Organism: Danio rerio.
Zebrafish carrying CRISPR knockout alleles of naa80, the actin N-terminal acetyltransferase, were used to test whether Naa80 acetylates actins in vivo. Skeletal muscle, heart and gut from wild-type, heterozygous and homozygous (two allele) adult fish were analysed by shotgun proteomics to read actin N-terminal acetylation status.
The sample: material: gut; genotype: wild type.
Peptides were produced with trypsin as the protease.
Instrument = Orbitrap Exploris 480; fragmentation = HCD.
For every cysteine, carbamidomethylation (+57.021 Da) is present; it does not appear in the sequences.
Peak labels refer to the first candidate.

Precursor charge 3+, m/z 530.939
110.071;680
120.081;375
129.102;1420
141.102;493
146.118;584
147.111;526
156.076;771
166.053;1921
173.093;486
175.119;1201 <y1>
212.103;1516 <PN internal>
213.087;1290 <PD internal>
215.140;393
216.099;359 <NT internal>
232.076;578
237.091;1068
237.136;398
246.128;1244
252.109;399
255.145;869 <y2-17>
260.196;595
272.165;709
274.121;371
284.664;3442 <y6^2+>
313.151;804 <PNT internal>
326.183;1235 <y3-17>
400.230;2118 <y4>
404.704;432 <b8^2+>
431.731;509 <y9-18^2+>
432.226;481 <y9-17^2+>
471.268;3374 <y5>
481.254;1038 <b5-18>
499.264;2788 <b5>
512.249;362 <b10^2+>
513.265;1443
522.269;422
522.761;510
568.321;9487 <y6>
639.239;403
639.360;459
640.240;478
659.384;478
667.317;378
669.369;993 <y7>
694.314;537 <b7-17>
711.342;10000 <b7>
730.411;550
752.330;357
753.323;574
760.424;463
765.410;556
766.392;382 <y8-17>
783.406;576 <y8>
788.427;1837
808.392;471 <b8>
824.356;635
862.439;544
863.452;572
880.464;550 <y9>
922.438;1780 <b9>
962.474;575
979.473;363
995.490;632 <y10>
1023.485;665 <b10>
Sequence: RGPSTPDPNTPAGAPR
Assignment confidence: 99%
Also possible: n/a
Modifications: none | Matched intensity: 66% | Bond coverage: 9 of 15 | From protein: Putative lipid scramblase CLPTM1 (clptm1, Q6DEL2) | Protein positions: 73-88 | Species: Danio rerio | Precursor neutral mass: 1589.795 Da | Order taken from the database: R1-T5, G13-P15